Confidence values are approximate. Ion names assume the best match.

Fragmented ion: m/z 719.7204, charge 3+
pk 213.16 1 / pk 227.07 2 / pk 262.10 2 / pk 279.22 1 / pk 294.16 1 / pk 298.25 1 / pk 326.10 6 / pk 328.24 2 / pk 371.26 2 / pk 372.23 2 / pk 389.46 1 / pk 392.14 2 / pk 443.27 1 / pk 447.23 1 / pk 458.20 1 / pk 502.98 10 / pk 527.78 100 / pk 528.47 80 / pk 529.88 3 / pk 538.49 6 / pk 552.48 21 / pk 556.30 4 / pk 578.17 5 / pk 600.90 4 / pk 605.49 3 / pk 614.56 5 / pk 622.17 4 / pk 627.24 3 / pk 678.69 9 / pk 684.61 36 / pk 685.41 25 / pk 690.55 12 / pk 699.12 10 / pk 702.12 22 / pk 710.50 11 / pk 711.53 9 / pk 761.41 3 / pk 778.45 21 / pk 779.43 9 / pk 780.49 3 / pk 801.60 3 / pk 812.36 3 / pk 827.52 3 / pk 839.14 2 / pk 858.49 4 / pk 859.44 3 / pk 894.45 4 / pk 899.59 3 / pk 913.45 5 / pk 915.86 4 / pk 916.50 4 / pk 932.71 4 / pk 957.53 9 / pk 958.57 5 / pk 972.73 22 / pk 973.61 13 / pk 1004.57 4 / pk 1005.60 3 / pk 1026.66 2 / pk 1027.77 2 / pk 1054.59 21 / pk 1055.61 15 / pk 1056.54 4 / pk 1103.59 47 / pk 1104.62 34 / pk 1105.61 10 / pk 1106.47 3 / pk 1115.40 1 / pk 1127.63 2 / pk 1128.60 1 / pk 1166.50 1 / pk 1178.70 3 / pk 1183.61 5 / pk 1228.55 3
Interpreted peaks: y3 = 371.26; b8(2+) = 502.98; y9(2+) = 527.78; b9(2+) = 552.48; b10(2+) = 600.90; y12(2+) = 690.55; b12(2+) = 699.12; b6 = 778.45; b6 isotope = 779.43; b7-NH3 = 858.49; y8 = 957.53; y8 isotope = 958.57; b8 = 1004.57; b8 isotope = 1005.60; y9 = 1054.59; y9 isotope = 1055.61; b9 = 1103.59; b9 isotope = 1104.62; b10-NH3 = 1183.61
Candidates: {"[Carbamidomethyl]-TQQHILPEVPPVENFPVR": "25%", "TQQH[Carbamidomethyl]ILPEVPPVENFPVR": "15%"}

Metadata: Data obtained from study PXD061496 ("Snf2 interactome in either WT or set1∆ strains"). The sample comes from Saccharomyces cerevisiae. Recorded for this sample: material: Snf2-GFP affinity purification; extract: GFP nanobody pull-down, in-gel trypsin digest. The protease here was trypsin. The peptides were measured on Orbitrap Fusion. Fragment tolerance: 0.5 m/z.